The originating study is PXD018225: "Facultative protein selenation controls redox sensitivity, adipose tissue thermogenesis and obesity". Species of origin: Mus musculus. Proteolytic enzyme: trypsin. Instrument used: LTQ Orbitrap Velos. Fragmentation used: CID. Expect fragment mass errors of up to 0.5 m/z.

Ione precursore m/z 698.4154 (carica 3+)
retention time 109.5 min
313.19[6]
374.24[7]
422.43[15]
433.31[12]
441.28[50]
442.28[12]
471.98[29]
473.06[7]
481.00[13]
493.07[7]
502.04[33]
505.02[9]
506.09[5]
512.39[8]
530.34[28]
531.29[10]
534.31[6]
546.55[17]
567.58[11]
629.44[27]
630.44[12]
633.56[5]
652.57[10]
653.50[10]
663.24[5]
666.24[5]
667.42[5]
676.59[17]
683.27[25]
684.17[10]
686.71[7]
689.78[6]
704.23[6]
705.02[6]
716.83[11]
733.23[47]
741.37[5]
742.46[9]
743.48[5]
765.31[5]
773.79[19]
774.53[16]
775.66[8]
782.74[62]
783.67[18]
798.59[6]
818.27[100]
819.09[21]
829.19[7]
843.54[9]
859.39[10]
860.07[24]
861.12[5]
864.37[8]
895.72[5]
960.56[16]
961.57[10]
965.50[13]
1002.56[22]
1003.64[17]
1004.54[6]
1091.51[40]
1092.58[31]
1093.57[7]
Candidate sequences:
1. (tmt)-GIFVQSVMPYLVAT(-h2o)K(tmt) - 90%
PTMs: a TMT 6/10/11-plex tag on the N-terminus, dehydration on T14 and a TMT 6/10/11-plex tag on K15
Monoisotopic mass: 2092.2160 Da
Cleavages seen: 7 of 14
Residues the ladder does not order: G1-V7, P9-Y10
What each peak is: 818.27: b13 2+; 782.74: b12 2+; 441.28: y2-H2O; 733.23: b11 2+; 1091.51: b8; 502.04: y7 2+; 1092.58: b8 M+1; 471.98: b7-H2O 2+; 530.34: y3; 629.44: y4; 1002.56: y7; 546.55: b8 2+; 676.59: b10 2+; 1003.64: y7 M+1; 960.56: b7; 481.00: b7 2+; 630.44: y4 M+1; 567.58: y8 2+; 531.29: y3 M+1; 961.57: b7 M+1; 859.39: b14 2+; 742.46: y5; 843.54: b6-H2O; 512.39: y3-H2O; 743.48: y5 M+1